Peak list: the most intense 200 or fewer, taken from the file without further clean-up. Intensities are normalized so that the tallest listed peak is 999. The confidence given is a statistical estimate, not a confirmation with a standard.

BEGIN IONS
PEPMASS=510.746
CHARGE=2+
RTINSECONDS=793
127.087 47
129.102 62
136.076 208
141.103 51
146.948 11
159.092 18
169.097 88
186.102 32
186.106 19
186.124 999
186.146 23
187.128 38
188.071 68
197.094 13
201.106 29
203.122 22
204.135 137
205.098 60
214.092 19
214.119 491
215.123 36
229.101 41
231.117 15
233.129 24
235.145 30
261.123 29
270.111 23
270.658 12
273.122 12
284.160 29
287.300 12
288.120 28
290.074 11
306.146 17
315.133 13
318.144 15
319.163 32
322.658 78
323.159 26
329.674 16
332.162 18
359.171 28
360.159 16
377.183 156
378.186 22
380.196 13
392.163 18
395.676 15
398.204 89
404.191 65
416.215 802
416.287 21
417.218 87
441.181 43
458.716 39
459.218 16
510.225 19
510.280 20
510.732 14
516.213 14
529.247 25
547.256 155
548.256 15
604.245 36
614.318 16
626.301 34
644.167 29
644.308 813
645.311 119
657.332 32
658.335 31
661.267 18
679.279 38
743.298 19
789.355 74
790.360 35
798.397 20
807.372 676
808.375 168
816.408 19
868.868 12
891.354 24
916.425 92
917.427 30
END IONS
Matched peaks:
| m/z | ion |
|---|---|
| 204.135 | y2 |
| 319.163 | y3 |
| 416.215 | y4 |
| 547.256 | y5 |
| 644.308 | y6 |
| 322.658 | y6(2+) |
| 807.372 | y7 |
| 404.191 | y7(2+) |
| 214.119 | b2 |
| 377.183 | b3 |
| 129.102 | y1-18 |
| 398.204 | y4-18 |
| 529.247 | y5-18 |
| 626.301 | y6-18 |
| 789.355 | y7-18 |
| 395.676 | y7-17(2+) |
| 197.094 | b2-17 |
| 359.171 | b3-18 |
| 360.159 | b3-17 |
| 186.124 | a2 |
| 201.106 | internal PM-28 |
| 229.101 | internal PM |
| 233.129 | internal YP-28 |
| 261.123 | internal YP |
| 270.111 | internal PDG |
| 392.163 | internal YPM |
| 441.181 | internal PMPD |
| 136.076 | Imm-Y |
| 187.128 | a2 13C |
| 215.123 | b2 13C |
| 323.159 | y6(2+) 13C |
| 378.186 | b3 13C |
| 417.218 | y4 13C |
| 548.256 | y5 13C |
| 645.311 | y6 13C |
| 790.360 | y7-18 13C |
| 808.375 | y7 13C |
Possible identities:
#1 NVYPMPDGK: confident
Mods: none
Molecular formula: C45H69N11O14S
Neutral mass: 1019.477 Da
Termini: one end was not made by the enzyme
Residues the ladder does not order: N1-V2, G8-K9

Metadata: Recorded for this sample: organism: Desulfofundulus kuznetsovii; strain: TPOSR; material: cells; genotype: wild type; treatment: electron donor: butanol; dose: 5 mM; medium: sulfate basal medium with cobalt and vitamin B12; time: mid-exponential phase; setting: 55 °C. The peptides result from digestion with trypsin. Spectra were recorded on Orbitrap Exploris 480 using HCD fragmentation.